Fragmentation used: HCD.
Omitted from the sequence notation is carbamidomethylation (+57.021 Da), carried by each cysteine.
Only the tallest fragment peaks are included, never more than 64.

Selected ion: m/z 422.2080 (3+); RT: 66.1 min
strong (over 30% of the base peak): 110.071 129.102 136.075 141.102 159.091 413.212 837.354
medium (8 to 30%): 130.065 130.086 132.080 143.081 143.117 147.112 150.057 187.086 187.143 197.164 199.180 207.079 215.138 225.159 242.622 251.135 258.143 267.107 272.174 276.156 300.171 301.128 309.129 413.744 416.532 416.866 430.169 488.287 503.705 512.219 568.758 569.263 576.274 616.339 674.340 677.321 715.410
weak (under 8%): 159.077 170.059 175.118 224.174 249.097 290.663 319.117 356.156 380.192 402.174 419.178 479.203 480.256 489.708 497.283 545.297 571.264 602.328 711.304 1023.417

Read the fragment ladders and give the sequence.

Precursor m/z 422.2080 at 3+ works out to 1263.602 Da neutral mass.

y ions, from the C-terminus, starting at water plus a proton (19.018):
y1 147.112: +128.094 = K
y2 276.156: +129.044 = E
y3 413.212: +137.056 = H
y4 576.274: +163.062 = Y
y5 677.321: +101.047 = T
y6 837.354: +160.033 = C(+57.02)
y7 1023.417: +186.063 = W
From the end of the y ladder to the whole peptide (MH+): 241.19 = possibly K + L/I (order not shown)

The steps fix <241.19>WCTYHEK, where a mass stands for residues that they leave open.

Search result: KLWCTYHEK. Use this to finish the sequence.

KL accounts for the 241.19 gap (calc. 241.179).
Whole peptide: calculated 1263.607 Da, measured 1263.602.

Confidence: 0.99
Assignments: 110.071: imm. H, 129.102: y(1)-H2O, 130.065: y(2)-NH3(2+), 130.086: y(1)-NH3, 136.075: imm. Y, 147.112: y(1), 159.091: imm. W, 224.174: b(2)-H2O, 225.159: b(2)-NH3, 258.143: y(2)-H2O, 276.156: y(2), 402.174: internal TYH, 413.212: y(3), 416.532: p-NH3(3+), 416.866: p-NH3(3+)+i, 419.178: y(6)(2+), 430.169: internal YHE, 503.705: y(7)-NH3(2+), 512.219: y(7)(2+), 568.758: y(8)(2+), 569.263: y(8)(2+)+i, 571.264: b(4)-NH3, 576.274: y(4), 677.321: y(5), 837.354: y(6), 1023.417: y(7)